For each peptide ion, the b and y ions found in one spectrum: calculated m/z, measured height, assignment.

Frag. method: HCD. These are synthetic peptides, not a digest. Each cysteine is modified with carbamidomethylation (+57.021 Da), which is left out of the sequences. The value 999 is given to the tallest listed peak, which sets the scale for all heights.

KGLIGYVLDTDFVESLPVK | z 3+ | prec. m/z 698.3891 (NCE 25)
147.113 101 y1
343.234 516 y3
386.234 67 y7 2+
412.292 106 b4
456.318 141 y4
459.768 98 y8 2+
530.805 70 b10 2+
543.350 272 y5
588.319 210 b11 2+
632.377 210 b6
661.853 450 b12 2+
672.393 999 y6
711.387 73 b13 2+
731.445 412 b7
771.461 613 y7
844.529 258 b8
918.529 295 y8
959.556 187 b9
1033.556 154 y9
1134.604 81 y10
1175.631 350 b11
1249.631 84 y11
1322.699 266 b12

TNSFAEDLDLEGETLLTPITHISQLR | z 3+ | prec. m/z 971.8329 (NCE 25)
175.119 84 y1
216.098 999 b2
288.203 35 y2
303.130 644 b3
416.262 25 y3
427.746 28 y7 2+
450.198 220 b4
503.294 114 y4
521.235 285 b5
532.814 354 y9 2+
583.338 195 y10 2+
616.378 40 y5
639.880 70 y11 2+
650.278 163 b6
696.422 61 y12 2+
746.946 66 y13 2+
753.437 64 y6
765.305 118 b7
811.467 50 y14 2+
839.978 360 y15 2+
854.484 104 y7
878.389 95 b8
904.499 307 y16 2+
961.041 214 y17 2+
993.416 95 b9
1018.555 483 y18 2+
1064.621 634 y9
1075.097 225 y19 2+
1106.500 34 b10
1132.610 421 y20 2+
1165.669 245 y10
1197.132 470 y21 2+
1232.650 539 y22 2+
1235.543 48 b11
1278.753 133 y11
1306.184 107 y23 2+
1349.700 137 y24 2+
1391.837 45 y12

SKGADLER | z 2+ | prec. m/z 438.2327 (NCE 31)
175.119 123 y1
216.134 129 b2
273.156 11 b3
304.162 10 y2
344.193 7 b4
351.177 3 b7 2+
394.717 120 y7 2+
417.246 123 y3
459.220 9 b5
532.273 64 y4
603.310 66 y5
660.331 999 y6
788.426 4 y7

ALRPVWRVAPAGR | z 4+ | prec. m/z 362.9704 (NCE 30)
175.119 438 y1
185.128 69 b2
200.619 153 y4 2+
232.140 266 y2
303.178 448 y3
341.230 108 b3
363.722 345 y7 2+
400.230 286 y4
422.251 299 y11 3+
440.269 486 b7 2+
456.762 253 y8 2+
459.946 999 y12 3+
471.267 65 y5
489.803 247 b8 2+
506.296 99 y9 2+
525.322 518 b9 2+
554.822 284 y10 2+
570.336 72 y6

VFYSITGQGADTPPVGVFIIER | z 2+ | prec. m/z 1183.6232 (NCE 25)
175.119 92 y1
247.144 54 b2
304.162 158 y2
410.207 39 b3
417.246 187 y3
497.239 75 b4
530.330 79 y4
610.324 68 b5
677.398 204 y5
711.371 88 b6
768.393 33 b7
776.466 27 y6
828.441 19 y16 2+
833.488 220 y7
878.965 65 y17 2+
896.451 133 b8
932.556 13 y8
935.507 28 y18 2+
953.473 68 b9
979.023 71 y19 2+
1024.510 81 b10
1029.609 84 y9
1060.555 53 y20 2+
1126.662 999 y10
1134.089 9 y21 2+
1139.537 75 b11
1227.710 224 y11
1240.584 236 b12
1337.637 12 b13
1342.737 224 y12
1413.774 103 y13
1470.795 389 y14
1533.758 35 b15
1598.854 61 y15
1655.875 180 y16
1689.848 18 b17
1756.923 190 y17
1836.917 7 b18
1870.007 15 y18
1950.001 9 b19
1957.039 10 y19

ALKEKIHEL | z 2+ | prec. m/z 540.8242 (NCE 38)
132.102 316 y1
185.128 420 b2
398.203 999 y3
448.764 553 y7 2+
511.287 242 y4
639.382 371 y5
768.425 746 y6
896.520 713 y7

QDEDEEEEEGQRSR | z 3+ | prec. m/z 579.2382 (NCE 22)
244.093 125 b2
302.170 81 y5 2+
366.691 214 y6 2+
373.135 33 b3
431.212 260 y7 2+
495.734 533 y8 2+
560.255 999 y9 2+
624.776 575 y10 2+
682.290 916 y11 2+
746.811 388 y12 2+
804.324 188 y13 2+

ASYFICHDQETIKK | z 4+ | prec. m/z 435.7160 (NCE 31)
147.113 458 y1
159.076 300 b2
275.208 363 y2
388.292 107 y3
424.552 40 y10 3+
431.237 29 y7 2+
473.575 25 y11 3+
489.340 80 y4
499.767 334 y8 2+
579.782 999 y9 2+
618.382 89 y5
636.324 826 y10 2+
709.858 930 y11 2+
746.441 86 y6
861.468 232 y7
998.527 207 y8
1158.557 144 y9

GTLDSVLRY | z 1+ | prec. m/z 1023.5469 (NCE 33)
338.182 45 y2
387.187 59 b4
451.266 43 y3
474.219 66 b5
573.288 69 b6
637.367 999 y5
752.394 49 y6
842.473 197 b8

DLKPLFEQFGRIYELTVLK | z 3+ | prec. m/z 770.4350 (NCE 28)
147.113 35 y1
229.118 12 b2
260.197 49 y2
357.213 15 b3
359.265 14 y3
454.266 6 b4
460.313 6 y4
567.350 6 b5
573.397 8 y5
596.358 6 y10 2+
714.419 10 b6
722.901 6 b12 2+
733.922 13 y12 2+
798.443 30 y13 2+
865.503 8 y7
868.954 16 b14 2+
871.977 46 y14 2+
925.496 22 b15 2+
928.519 25 y15 2+
976.020 39 b16 2+
977.046 999 y16 2+
1025.554 16 b17 2+
1041.093 47 y17 2+
1082.096 8 b18 2+

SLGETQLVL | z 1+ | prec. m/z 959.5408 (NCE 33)
132.102 111 y1
201.123 999 b2
231.170 105 y2
258.145 456 b3
387.187 819 b4
488.235 398 b5
616.294 726 b6
729.378 834 b7
828.446 141 b8

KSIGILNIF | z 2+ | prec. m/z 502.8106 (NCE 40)
166.086 999 y1
216.134 50 b2
279.170 152 y2
306.708 6 b6 2+
329.218 99 b3
386.240 118 b4
393.213 5 y3
499.324 660 b5
506.297 4 y4
612.408 287 b6
726.451 416 b7
839.535 51 b8